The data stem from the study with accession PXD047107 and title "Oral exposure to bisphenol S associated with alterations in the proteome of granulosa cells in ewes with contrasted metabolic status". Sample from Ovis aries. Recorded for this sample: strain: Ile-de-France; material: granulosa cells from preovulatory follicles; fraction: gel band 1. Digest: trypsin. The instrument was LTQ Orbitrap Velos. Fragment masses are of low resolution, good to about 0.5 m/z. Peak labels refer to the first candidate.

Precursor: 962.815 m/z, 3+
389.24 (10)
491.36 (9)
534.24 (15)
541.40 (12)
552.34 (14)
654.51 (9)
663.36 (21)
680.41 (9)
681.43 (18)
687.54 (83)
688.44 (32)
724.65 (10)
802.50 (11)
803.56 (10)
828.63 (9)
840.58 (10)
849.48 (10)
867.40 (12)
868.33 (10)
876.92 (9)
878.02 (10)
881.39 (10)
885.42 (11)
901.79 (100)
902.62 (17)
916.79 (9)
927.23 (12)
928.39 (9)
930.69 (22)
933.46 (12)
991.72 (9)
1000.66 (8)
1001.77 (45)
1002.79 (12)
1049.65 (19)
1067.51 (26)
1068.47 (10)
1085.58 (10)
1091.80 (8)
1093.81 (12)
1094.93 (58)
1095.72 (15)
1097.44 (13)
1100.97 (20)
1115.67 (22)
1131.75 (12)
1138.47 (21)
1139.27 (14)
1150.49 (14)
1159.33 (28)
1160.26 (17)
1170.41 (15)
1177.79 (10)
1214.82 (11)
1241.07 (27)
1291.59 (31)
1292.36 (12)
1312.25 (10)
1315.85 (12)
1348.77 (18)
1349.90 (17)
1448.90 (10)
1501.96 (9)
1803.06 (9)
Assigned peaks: {"y4": 491.36, "y6 +PV": 687.54, "y7 +D": 802.50, "y8 +K": 930.69, "y9 +Y": 1093.81, "y12 +GPT": 1348.77, "y13^2 +V": 724.65, "y16^2 +PKE": 901.79, "y18^2 +TV": 1001.77, "y19^2 +W": 1094.93, "y20^2 +E": 1159.33, "y21^2 +Y": 1241.07, "b7": 885.42, "b9 +TV": 1085.58, "b19^2": 1100.97, "b4-18": 389.24, "b5-18": 552.34, "b6-18": 681.43, "b7-18": 867.40, "b9-18": 1067.51, "b19-18^2": 1091.80, "y11 or y22^2": 1291.59, "y6 isotope": 688.44, "b9-18 isotope": 1068.47, "y12 isotope": 1349.90}
Proposed peptide: GTFTYEWTVPKEVGPTYKDPVC(+57.02)LAK
ID confidence: 99%
Elemental formula: C134H200N30O39S
Theoretical neutral mass: 2885.4310 Da
Intensity explained: 58%
Bonds covered: 12 of 24
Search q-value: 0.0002
Measured neutral mass: 2885.423 Da